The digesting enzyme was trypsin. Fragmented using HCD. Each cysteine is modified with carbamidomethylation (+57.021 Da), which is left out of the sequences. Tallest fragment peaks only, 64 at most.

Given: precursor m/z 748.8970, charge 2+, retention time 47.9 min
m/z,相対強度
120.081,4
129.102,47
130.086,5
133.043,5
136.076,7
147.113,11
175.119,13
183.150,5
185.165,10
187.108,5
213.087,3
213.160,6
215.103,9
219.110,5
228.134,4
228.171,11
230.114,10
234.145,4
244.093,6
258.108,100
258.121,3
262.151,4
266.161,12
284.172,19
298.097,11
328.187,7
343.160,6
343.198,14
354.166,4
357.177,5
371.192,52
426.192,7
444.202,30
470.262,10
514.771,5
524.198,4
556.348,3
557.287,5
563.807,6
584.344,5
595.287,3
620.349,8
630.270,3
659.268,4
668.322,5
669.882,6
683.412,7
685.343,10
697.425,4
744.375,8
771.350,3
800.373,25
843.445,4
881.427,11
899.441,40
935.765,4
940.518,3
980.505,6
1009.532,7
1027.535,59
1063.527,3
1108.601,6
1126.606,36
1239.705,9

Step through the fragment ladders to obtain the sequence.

The precursor has m/z 748.8970 and charge 2+, which gives a neutral mass of 1495.779 Da.

y series, read from the C-terminus, beginning at water plus a proton (19.018):
y1 147.113: +128.095 = K
y2 284.172: +137.059 = H
y3 444.202: +160.030 = C(+57.02)
y4 557.287: +113.085 = L/I
y5 685.343: +128.056 = Q
y6 800.373: +115.030 = D
y7 899.441: +99.068 = V
y8 1027.535: +128.094 = K
y9 1126.606: +99.071 = V
What is left from the last y ion to MH+: 370.18 = an unread stretch

b ions read from the N-terminal end; the starting point is a proton (1.007):
b2 258.108: +257.101 = a gap that could be A + W, or C(+57.02) + P, or E + Q
b3 371.192: +113.084 = L/I
b4 470.262: +99.070 = V
b6 697.425: +227.163 = a gap that could be K + V
b8 940.518: +243.093 = a gap that could be D + Q, or E + N, or G + W

Partial sequence: [257.101 Da]LVKVDQLCHK. L is written for L/I.

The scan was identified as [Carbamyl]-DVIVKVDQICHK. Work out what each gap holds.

257.101 = [Carbamyl]-DV (calculated 257.101)
Peptide mass: 1495.782 Da (calculated).

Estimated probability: 0.99
Fragment matches: 258.11 (b2) | 1027.54 (y8) | 371.19 (b3) | 129.10 (y1-H2O) | 899.44 (y7) | 1126.61 (y9) | 444.20 (y3) | 800.37 (y6) | 284.17 (y2) | 343.20 (a3) | 266.16 (y2-H2O) | 228.17 (int. VK) | 298.10 (int. CH) | 147.11 (y1) | 881.43 (y7-H2O) | 685.34 (y5) | 185.17 (int. VI-CO) | 470.26 (b4) | 230.11 (a2) | 215.10 (int. VD) | 620.35 (y10++) | 1009.53 (y8-H2O) | 426.19 (y3-H2O) | 213.16 (int. VI) | 669.88 (y11++) | 563.81 (y9++) | 1108.60 (y9-H2O) | 244.09 (int. DQ) | 343.16 (int. VDQ) | 668.32 (y5-NH3) | 133.04 (immonium C(cam)) | 557.29 (y4) | 187.11 (int. VD-CO) | 130.09 (y1-NH3) | 357.18 (int. DQI) | 697.43 (b6) | 940.52 (b8)